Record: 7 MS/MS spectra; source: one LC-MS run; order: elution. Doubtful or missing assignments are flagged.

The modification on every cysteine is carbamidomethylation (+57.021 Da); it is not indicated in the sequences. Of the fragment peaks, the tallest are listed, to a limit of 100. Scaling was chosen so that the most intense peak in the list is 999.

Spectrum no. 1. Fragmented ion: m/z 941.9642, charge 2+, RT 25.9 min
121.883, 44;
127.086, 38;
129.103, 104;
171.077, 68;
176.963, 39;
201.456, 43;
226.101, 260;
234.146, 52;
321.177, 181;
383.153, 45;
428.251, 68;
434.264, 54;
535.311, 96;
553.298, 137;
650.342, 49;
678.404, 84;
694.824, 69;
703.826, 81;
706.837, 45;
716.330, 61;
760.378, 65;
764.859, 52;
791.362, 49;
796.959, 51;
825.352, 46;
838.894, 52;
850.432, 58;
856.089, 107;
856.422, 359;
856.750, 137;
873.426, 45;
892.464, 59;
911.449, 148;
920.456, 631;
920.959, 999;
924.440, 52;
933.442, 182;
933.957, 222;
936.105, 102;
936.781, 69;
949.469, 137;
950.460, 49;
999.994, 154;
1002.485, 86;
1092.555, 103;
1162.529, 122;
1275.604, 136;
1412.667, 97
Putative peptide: KLTDYVCSHQDTLSSK as its M+1 isotope 0.90
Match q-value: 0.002
Source protein: Alpha-fetoprotein-like (LOC110089939, A0A6J0VBV3)
Organism: Pogona vitticeps
Residues whose order the peaks leave open: K1-V6, S8-Q10, S15-K16
Annotated peaks:
mz,ion
321.177,y3+
1162.529,y10+
129.103,y1-H2O+
535.311,y5+
1002.485,y9+
703.826,y12-H2O++
760.378,y7-H2O+
434.264,y4+
234.146,y2+
650.342,y6+

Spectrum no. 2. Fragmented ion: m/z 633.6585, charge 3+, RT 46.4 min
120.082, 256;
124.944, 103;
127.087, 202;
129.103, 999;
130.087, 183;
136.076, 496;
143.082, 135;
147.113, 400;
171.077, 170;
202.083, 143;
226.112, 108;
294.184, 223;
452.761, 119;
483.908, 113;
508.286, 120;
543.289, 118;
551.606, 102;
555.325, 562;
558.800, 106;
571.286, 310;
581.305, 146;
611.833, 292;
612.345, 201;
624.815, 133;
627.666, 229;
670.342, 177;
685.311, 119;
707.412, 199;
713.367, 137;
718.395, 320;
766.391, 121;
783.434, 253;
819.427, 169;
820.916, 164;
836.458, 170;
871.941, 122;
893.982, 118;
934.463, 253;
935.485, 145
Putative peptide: GRELVYTDQ(deam)EAKDVFK 0.65; alternatively GRELVYTDQEAKDVFK as its M+1 isotope 0.25
Annotated peaks, assuming the first:
mz,ion
129.103,y1-H2O+
555.325,b5+
136.076,imm Y
147.113,y1+
718.395,b6+
120.082,imm F
934.463,b8+
294.184,y2+
707.412,y6+
130.087,y1-NH3+
836.458,y7+
819.427,b7+
508.286,y4+

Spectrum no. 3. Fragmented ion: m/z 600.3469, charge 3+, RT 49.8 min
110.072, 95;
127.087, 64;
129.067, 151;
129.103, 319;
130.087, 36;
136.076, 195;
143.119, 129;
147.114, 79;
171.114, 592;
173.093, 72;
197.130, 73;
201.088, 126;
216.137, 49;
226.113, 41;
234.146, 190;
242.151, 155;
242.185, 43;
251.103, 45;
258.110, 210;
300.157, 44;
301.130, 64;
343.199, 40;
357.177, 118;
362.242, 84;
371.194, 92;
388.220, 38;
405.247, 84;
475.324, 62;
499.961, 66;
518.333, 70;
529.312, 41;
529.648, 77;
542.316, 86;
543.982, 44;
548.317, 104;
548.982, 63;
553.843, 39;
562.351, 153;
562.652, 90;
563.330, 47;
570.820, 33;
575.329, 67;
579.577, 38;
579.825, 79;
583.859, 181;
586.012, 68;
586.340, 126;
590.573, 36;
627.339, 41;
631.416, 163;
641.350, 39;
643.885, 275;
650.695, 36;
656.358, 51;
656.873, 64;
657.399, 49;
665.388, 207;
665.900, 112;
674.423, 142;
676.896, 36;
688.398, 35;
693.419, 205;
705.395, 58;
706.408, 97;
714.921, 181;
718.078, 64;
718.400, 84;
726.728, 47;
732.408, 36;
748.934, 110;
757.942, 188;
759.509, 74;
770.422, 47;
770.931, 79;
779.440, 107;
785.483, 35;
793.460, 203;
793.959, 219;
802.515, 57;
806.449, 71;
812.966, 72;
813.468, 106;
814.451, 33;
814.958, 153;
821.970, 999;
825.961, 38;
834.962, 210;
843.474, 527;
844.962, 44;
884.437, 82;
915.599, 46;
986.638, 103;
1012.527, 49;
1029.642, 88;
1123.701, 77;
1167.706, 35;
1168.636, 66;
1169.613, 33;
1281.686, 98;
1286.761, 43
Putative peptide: IGAEVYHNLKGVIK(carb)SK 0.85; alternatively none of these 0.15
Error: +4.9 ppm
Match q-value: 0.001
Source protein: Beta-enolase (ENO3, A0ABM5EJR9)
Organism: Pogona vitticeps
Residues whose order the peaks leave open: G11-V12
Annotated peaks:
mz,ion
171.114,b2+
843.474,y15++
129.103,y1-H2O+
258.110,internal-GAE
834.962,y15-NH3++
665.388,y11++
136.076,imm Y
234.146,y2+
583.859,y10++
714.921,y12++
242.151,b3+
814.958,y14++
129.067,internal-GA
674.423,y6+
143.119,a2+
201.088,internal-AE
357.177,internal-GAEV
779.440,y13++
1281.686,b12+
706.408,y12-NH3++
110.072,imm H
371.194,b4+
562.652,y15+++
1029.642,y9+
405.247,y3+
884.437,b8+
147.114,y1+
770.931,y13-NH3++
173.093,internal-AE-CO
806.449,y14-NH3++
518.333,y4+
656.873,y11-NH3++
301.130,internal-YH
802.515,y7+
216.137,y2-H2O+
657.399,y6-NH3+
915.599,y8+
300.157,internal-AEV
343.199,a4+
641.350,b12++
388.220,y3-NH3+
130.087,y1-NH3+
785.483,y7-NH3+

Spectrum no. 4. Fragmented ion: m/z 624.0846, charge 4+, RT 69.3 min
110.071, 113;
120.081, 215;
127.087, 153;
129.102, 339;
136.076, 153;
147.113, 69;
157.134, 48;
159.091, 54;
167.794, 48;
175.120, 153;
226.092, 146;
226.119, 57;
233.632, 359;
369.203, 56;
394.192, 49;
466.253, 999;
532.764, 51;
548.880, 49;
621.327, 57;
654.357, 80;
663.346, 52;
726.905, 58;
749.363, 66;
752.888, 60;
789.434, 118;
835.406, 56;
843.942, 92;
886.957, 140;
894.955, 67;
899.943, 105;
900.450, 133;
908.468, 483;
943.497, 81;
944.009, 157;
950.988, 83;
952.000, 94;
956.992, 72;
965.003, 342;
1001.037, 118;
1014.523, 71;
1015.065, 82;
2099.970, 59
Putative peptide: GTRPLEVK(carb)WFRGSEELVPGHR 0.35; alternatively none of these 0.65
Annotated peaks:
mz,ion
466.253,y4+
908.468,b15++
233.632,y4++
965.003,b16++
120.081,imm F
175.120,y1+
900.450,b15-NH3++ M+1
789.434,y7-H2O+
110.071,imm H
899.943,b15-NH3++
843.942,b14++
654.357,b6+
1014.523,b17++
726.905,b12-H2O++
369.203,y3+
159.091,imm W

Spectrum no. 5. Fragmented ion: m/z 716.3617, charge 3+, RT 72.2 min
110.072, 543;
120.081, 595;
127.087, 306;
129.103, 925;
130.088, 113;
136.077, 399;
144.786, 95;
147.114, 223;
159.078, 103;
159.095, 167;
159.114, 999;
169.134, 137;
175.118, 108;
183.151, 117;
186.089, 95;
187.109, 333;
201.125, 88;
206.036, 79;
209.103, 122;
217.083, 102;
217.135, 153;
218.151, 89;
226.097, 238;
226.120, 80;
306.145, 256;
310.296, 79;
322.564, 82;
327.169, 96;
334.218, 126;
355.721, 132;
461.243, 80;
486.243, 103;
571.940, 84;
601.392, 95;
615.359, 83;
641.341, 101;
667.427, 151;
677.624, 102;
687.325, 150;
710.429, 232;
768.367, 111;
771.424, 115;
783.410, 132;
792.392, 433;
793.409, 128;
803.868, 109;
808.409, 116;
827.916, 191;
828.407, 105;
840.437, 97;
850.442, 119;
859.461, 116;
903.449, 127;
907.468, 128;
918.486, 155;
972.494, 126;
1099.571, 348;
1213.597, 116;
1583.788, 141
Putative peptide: SVSAFAPICNPVQCPWGKK as its M+1 isotope 0.99
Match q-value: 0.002
Residues whose order the peaks leave open: S1-V2, S3-F5, P7-I8, P11-V12, Q13-C14, P15-K18
Annotated peaks:
mz,ion
159.114,a2+
129.103,y1-H2O+
120.081,imm F
792.392,y13++
1099.571,y9+
187.109,b2+
306.145,internal-SAF
147.114,y1+
827.916,y14++
687.325,y11++
1583.788,y13+
903.449,y7+
1213.597,y10+
130.088,y1-NH3+
327.169,b4-H2O+
615.359,y5+

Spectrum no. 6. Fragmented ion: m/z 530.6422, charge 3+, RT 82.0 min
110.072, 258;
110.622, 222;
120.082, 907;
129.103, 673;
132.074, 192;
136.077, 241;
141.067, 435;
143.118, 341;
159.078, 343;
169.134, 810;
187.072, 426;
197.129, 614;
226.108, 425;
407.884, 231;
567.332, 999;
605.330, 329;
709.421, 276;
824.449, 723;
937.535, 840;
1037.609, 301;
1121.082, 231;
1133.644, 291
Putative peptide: ADVGLPVIDSSFKLK as its M+1 isotope 0.90
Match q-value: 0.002
Source protein: Protein AHNAK2 isoform X1 (AHNAK2, A0ABM5FBR1)
Organism: Pogona vitticeps
Residues whose order the peaks leave open: A1-D2, V3-L5, P6-V7, S10-K15
Annotated peaks:
mz,ion
567.332,y10++
120.082,imm F
937.535,y8+
169.134,internal-PV-CO
824.449,y7+
129.103,y1-H2O+
197.129,internal-PV
187.072,b2+
159.078,a2+
1133.644,y10+
709.421,y6+

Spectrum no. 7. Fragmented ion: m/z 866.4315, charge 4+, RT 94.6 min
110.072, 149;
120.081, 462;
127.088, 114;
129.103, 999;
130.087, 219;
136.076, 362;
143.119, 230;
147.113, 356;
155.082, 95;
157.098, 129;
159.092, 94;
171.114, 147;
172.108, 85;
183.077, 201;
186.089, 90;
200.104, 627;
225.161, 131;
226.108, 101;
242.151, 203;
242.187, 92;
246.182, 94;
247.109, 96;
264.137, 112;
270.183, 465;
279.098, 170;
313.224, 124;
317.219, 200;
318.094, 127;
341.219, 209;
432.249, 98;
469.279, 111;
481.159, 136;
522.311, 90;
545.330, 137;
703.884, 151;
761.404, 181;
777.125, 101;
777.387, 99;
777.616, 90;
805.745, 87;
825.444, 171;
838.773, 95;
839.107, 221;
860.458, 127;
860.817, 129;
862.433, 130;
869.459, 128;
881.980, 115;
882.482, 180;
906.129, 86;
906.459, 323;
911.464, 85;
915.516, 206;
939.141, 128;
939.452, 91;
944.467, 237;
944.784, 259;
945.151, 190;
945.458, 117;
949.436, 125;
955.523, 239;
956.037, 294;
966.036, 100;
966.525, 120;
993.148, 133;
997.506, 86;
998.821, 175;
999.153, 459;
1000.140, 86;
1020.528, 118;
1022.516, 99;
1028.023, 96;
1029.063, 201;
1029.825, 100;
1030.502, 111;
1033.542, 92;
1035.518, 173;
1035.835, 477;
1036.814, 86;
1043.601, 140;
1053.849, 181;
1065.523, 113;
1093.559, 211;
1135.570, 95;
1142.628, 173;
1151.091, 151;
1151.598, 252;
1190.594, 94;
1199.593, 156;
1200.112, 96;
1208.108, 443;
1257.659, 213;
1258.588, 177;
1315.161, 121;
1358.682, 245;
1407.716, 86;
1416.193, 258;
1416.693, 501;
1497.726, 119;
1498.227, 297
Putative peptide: VGIAQYN(deam)SDVNDEFFLKDFTDKEQILDAVK 0.90
Error: +2.6 ppm
Source protein: Collagen alpha-3(VI) chain isoform X2 (COL6A3, A0A6J0UD58)
Organism: Pogona vitticeps
Residues whose order the peaks leave open: V1-G2, F19-D21, E23-I25
Annotated peaks:
mz,ion
129.103,a2+
200.104,internal-AQ
1416.693,y24++ M+1
270.183,b3+
120.081,imm F
999.153,y25+++ M+1
1208.108,y20++
136.076,imm Y
147.113,y1+
1498.227,y25++ M+1
1416.193,y24++
1151.598,y19++ M+1
1358.682,y23++
955.523,y16++
944.467,y24+++
143.119,internal-GI-CO
839.107,y21+++ M+1
130.087,y1-NH3+
1257.659,y21++
1093.559,y18++
341.219,b4+
915.516,y8+
242.151,internal-QI
1029.063,y17++
317.219,y3+
761.404,y13++
882.482,y15++ M+1
998.821,y25+++
825.444,y14++
279.098,internal-YN(deam)
1199.593,y20-NH3++
1151.091,y19++
703.884,y12++
171.114,internal-GI
1043.601,y9+
545.330,y5+
481.159,internal-YN(deam)SD
157.098,b2+
318.094,internal-N(deam)SD
949.436,b9+
313.224,a4+
1315.161,y22++
1497.726,y25++
1020.528,y17-NH3++
881.980,y15++
469.279,b5+
1030.502,b10-H2O+
432.249,y4+
838.773,y21+++
246.182,y2+
242.187,a3+
522.311,y9++
805.745,y20+++
906.129,y23+++
172.108,internal-AQ-CO

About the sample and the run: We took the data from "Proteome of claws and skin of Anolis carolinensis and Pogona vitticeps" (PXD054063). The study covers Anolis carolinensis and Pogona vitticeps. Recorded for this sample: material: back skin. The digestion used trypsin. Precursors were fragmented using HCD; instrument: Orbitrap Exploris 480.